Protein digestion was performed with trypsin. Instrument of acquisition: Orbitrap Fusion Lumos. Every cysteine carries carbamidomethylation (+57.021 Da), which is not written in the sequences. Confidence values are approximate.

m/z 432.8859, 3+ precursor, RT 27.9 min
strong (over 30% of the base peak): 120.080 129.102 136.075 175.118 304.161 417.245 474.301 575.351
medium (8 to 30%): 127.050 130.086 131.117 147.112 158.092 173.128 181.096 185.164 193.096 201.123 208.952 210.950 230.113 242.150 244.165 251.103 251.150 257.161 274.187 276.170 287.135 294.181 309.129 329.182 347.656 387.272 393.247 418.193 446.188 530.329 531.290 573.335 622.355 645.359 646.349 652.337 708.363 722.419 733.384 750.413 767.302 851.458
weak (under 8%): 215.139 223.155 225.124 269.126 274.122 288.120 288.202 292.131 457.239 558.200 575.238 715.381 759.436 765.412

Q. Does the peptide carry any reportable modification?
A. No, there is none to report.

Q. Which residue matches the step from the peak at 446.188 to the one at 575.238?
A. A residue mass of 129.043, that of glutamate (E), matches the observed gap of 129.050.

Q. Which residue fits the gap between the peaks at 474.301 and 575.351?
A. Observed difference: 101.050. Matching residue: threonine (T). Residue mass: 101.048.

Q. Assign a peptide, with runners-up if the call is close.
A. GNHHEFTSLVR, 99%

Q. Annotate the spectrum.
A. 120.080 [imm F], 158.092 [y1-NH3], 175.118 [y1], 257.161 [y2-NH3], 274.187 [y2], 288.120 [b5++], 309.129 [b3], 387.272 [y3], 418.193 [a4], 446.188 [b4], 474.301 [y4], 558.200 [b5-NH3], 575.238 [b5], 575.351 [y5], 722.419 [y6], 851.458 [y7]

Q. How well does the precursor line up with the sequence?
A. The computed m/z is 432.8863; the error is therefore -0.9 ppm.

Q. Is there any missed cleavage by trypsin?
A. There are none.